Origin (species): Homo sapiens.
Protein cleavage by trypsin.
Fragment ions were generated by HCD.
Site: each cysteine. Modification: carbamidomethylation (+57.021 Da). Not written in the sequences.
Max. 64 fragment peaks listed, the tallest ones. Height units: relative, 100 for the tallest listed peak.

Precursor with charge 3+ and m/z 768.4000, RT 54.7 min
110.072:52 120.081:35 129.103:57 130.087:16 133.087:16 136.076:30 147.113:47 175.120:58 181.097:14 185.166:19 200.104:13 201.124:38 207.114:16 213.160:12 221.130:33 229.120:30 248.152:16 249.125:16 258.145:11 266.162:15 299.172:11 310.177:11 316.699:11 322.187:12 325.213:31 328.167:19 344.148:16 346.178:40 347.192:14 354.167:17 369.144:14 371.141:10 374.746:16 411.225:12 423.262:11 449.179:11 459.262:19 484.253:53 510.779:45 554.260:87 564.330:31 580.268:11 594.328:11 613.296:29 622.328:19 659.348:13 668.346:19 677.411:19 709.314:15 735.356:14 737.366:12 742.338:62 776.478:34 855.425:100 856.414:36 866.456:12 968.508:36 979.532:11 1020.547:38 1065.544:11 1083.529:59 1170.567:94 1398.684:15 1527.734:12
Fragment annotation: 855.425 (y7) | 1170.567 (y10) | 742.338 (y6) | 1083.529 (y9) | 129.103 (y1-H2O) | 484.253 (y4) | 110.072 (immonium H) | 147.113 (y1) | 510.779 (b9 2+) | 1020.547 (b9) | 201.124 (int. IS) | 968.508 (y8) | 776.478 (b7) | 564.330 (b5) | 229.120 (int. VE) | 613.296 (y5) | 185.166 (int. VL-CO) | 668.346 (b12 2+) | 677.411 (b6) | 344.148 (int. VED) | 248.152 (b2-H2O) | 130.087 (y1-NH3) | 266.162 (b2) | 1398.684 (y12) | 347.192 (y3) | 200.104 (int. AQ) | 659.348 (b12-H2O 2+) | 1527.734 (y13) | 213.160 (int. VL) | 299.172 (int. AQV) | 258.145 (y2-H2O)
Hits:
#1 HKAQVLVEDISDILEEHAEK [99%]
Calculated mass: 2302.1805 Da
Error: -1.0 ppm
Explained intensity: 60%
Cleavages seen: 15 of 19
Protein: Rho guanine nucleotide exchange factor 16 (ARHGEF16, Q5VV41)
Position in protein: 350-369